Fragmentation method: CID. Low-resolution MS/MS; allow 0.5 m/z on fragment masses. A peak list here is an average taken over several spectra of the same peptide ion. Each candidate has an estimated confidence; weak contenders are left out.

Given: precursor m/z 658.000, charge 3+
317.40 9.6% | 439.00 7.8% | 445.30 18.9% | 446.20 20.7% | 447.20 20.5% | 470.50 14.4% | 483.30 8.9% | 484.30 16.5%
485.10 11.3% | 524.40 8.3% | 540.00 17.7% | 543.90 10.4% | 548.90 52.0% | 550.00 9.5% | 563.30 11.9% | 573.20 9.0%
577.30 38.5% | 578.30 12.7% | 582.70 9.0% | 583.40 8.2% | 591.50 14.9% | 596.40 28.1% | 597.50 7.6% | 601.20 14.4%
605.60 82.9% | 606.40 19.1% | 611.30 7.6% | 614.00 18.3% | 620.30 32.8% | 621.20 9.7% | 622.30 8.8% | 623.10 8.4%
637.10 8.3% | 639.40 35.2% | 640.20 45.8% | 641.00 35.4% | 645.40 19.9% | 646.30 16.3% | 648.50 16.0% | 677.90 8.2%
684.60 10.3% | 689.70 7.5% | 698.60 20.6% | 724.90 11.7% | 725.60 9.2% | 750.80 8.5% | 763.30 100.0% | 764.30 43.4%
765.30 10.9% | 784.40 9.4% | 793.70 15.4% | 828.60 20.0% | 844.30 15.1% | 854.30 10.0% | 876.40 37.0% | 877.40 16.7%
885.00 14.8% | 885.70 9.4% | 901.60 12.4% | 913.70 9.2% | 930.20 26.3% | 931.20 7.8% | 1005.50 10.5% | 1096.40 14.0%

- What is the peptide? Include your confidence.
  IGDTHSKDLEIWMELGK
Estimated confidence: very high, 99%
Close rivals: nothing close

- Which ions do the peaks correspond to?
  439.00 (y7(2+)), 446.20 (y4), 484.30 (b9(2+)), 548.90 (b10(2+)), 577.30 (y5), 578.30 (y5+i), 605.60 (b11(2+)), 611.30 (b6), 620.30 (y16(3+)), 698.60 (b12(2+)), 724.90 (y12(2+)), 763.30 (y6), 764.30 (y6+i), 793.70 (y13(2+)), 828.60 (b14(2+)), 854.30 (b8), 876.40 (y7), 877.40 (y7+i), 885.00 (b15(2+)), 901.60 (y15(2+)), 913.70 (b16(2+)), 930.20 (y16(2+)), 1005.50 (y8), 1096.40 (b10)

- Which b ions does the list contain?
  b6, b8, b9, b10, b11, b12, b14, b15 and b16.